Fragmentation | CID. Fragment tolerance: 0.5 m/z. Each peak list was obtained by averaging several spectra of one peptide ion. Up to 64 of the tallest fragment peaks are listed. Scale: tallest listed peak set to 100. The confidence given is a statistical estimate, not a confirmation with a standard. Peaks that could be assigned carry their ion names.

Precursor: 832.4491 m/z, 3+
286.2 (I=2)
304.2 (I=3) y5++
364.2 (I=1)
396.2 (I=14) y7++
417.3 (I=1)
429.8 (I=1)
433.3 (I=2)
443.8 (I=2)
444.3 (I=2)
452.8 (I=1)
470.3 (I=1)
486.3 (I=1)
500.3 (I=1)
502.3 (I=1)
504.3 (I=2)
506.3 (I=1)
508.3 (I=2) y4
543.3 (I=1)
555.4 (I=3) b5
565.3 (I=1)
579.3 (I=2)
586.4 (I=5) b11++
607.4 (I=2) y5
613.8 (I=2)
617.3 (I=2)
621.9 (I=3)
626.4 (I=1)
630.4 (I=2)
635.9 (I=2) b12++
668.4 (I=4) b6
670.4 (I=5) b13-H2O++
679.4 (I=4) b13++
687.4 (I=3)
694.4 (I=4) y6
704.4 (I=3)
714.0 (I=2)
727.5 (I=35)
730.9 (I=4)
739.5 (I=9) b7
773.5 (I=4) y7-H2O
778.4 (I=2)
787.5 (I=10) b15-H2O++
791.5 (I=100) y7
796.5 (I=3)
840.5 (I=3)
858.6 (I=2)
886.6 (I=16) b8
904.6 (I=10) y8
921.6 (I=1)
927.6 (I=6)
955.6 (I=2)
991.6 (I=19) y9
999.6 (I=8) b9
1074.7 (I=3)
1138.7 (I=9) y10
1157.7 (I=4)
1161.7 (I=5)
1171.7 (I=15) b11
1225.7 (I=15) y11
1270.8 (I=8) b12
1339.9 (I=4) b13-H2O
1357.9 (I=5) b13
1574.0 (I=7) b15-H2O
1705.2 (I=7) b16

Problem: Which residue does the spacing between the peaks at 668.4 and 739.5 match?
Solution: Between the peaks lies a gap of 71.1, matching alanine (A), for which the residue mass is 71.0.

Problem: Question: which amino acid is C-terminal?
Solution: It is arginine (R).

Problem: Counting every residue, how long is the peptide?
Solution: A total of 23 residues.

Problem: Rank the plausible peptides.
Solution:
- IRDGILAFIGDVSFSIPSVM[Oxidation]VSR 0.99

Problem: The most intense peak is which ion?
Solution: The ion observed at m/z 791.5 is y7. It represents the last 7 residues (PSVMVSR), charge 1+.

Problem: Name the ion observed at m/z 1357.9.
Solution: m/z 1357.9 is b13: the first 13 residues (IRDGILAFIGDVS), charge 1+.